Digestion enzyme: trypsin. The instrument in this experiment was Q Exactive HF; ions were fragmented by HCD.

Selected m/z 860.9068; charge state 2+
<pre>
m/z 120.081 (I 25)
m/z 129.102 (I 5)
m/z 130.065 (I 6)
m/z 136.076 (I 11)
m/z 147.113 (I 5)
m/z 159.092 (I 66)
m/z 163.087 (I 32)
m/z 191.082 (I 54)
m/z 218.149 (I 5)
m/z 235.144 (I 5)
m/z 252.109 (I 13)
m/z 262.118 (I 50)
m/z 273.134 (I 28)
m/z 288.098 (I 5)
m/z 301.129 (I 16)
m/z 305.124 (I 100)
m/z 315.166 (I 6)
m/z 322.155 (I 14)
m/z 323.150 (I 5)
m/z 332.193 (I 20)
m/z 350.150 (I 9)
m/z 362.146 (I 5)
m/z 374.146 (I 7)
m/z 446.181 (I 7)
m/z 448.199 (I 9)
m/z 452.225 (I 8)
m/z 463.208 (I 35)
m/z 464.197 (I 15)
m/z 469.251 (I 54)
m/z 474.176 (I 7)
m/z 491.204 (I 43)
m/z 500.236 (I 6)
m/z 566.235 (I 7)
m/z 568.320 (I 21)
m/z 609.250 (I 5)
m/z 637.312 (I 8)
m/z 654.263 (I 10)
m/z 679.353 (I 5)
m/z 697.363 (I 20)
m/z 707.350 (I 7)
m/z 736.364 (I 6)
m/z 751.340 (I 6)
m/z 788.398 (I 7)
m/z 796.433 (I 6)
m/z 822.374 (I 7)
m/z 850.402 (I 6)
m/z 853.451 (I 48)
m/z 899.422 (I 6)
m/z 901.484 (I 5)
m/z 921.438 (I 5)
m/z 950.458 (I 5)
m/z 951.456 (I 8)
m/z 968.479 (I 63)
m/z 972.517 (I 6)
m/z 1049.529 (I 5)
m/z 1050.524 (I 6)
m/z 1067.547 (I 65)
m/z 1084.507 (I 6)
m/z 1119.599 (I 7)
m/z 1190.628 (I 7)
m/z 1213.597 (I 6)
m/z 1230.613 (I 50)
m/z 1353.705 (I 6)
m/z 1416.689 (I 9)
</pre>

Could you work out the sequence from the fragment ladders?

The precursor ion (m/z 860.9068, charge 2+) has a neutral mass of 1719.799 Da.

y series | from C-terminus | start H2O + H+ (19.018):
y1 147.113: +128.095 = K
y2 218.149: +71.036 = A
y3 332.193: +114.044 = N
y4 469.251: +137.058 = H
y5 568.320: +99.069 = V
y6 697.363: +129.043 = E
y7 796.433: +99.070 = V
y8 853.451: +57.018 = G
y9 968.479: +115.028 = D
y10 1067.547: +99.068 = V
y11 1230.613: +163.066 = Y
y12 1416.689: +186.076 = W
Step from the final y ion to the whole peptide (MH+): 304.12 = an open gap

Start at 1.007 (a proton) and follow the b series from the N-terminus:
b1 191.082: +190.075 = F with the terminal +43.01
b2 305.124: +114.042 = N
b3 491.204: +186.080 = W
b4 654.263: +163.059 = Y

Answer: the peptide is [Carbamyl]-FNWYVDGVEVHNAK, with calculated mass 1719.801 Da.

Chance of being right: 90%
Peak annotations:
  147.113 y1+
  218.149 y2+
  332.193 y3+
  469.251 y4+
  568.320 y5+
  697.363 y6+
  796.433 y7+
  853.451 y8+
  968.479 y9+
  1067.547 y10+
  1230.613 y11+
  1416.689 y12+
  191.082 b1+
  305.124 b2+
  491.204 b3+
  654.263 b4+
  129.102 y1-H2O+
  315.166 y3-NH3+
  452.225 y4-NH3+
  679.353 y6-H2O+
  951.456 y9-NH3+
  1049.529 y10-H2O+
  1050.524 y10-NH3+
  288.098 b2-NH3+
  474.176 b3-NH3+
  163.087 a1+
  463.208 a3+
  252.109 internal-HN
  273.134 internal-NW-CO
  301.129 internal-NW
  322.155 internal-WY-CO
  350.150 internal-WY
  120.081 F immonium
  136.076 Y immonium
  159.092 W immonium